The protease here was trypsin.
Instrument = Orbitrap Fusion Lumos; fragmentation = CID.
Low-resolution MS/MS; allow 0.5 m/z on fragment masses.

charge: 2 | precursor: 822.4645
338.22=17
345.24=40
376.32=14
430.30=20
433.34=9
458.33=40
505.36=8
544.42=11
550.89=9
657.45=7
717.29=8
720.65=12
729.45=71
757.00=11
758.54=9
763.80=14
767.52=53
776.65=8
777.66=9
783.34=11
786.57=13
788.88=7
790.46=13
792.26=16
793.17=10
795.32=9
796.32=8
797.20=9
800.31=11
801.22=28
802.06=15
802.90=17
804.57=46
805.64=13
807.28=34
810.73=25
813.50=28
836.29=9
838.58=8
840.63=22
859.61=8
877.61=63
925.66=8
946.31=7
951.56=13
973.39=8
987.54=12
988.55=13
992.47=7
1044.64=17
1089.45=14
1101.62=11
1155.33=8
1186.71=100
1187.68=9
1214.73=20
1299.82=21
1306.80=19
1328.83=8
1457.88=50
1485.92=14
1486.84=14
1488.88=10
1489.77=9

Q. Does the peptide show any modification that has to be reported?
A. Yes: a TMT 6/10/11-plex tag on the N-terminus.

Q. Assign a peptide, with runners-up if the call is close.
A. [TMT6plex]-DLPPDALIIEYR - near certain, 99%

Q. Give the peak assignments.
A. 338.22 -> y2 | 345.24 -> b1 | 430.30 -> a2 | 458.33 -> b2 | 767.52 -> b5 | 813.50 -> parent-H2O++ | 838.58 -> b6 | 877.61 -> y7 | 951.56 -> b7 | 992.47 -> y8 | 1186.71 -> y10 | 1187.68 -> y10 iso1 | 1299.82 -> y11 | 1306.80 -> b10

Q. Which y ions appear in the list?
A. y2, y7, y8, y10 and y11.